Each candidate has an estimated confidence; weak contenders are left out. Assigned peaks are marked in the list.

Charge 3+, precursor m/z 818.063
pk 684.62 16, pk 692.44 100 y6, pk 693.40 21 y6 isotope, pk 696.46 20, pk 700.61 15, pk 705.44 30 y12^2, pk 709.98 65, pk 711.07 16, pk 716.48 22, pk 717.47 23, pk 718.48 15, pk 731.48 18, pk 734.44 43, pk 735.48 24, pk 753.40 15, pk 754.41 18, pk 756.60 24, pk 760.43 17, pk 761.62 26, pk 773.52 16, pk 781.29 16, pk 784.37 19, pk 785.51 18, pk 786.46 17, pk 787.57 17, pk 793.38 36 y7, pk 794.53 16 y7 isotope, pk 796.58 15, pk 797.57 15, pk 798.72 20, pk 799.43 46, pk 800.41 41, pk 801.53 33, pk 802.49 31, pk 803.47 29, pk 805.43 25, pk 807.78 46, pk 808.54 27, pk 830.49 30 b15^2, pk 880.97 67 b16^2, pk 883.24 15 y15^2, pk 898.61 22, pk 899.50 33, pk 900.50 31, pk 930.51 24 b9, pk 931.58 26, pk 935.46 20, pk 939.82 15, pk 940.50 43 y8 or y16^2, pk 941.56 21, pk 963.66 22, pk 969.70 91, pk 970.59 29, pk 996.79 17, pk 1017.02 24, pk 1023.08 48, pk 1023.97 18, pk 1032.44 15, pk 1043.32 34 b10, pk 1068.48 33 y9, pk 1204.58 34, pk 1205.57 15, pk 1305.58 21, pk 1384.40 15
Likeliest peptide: ADAAMLDELINNIQFTPGDFTR [fairly high, 90%]
Intensity explained: 25% | Bonds covered: 6 of 21 | Measured neutral mass: 2451.167 Da | Order taken from the database: A1-D7, E8-L9, N11-I13, Q14-F15, P17-R22

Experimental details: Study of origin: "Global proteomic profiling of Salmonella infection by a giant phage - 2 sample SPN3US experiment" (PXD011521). Protein digestion was performed with trypsin. Measurements were performed with LTQ Orbitrap Velos as the instrument. The fragment scans are low resolution (about ±0.5 m/z).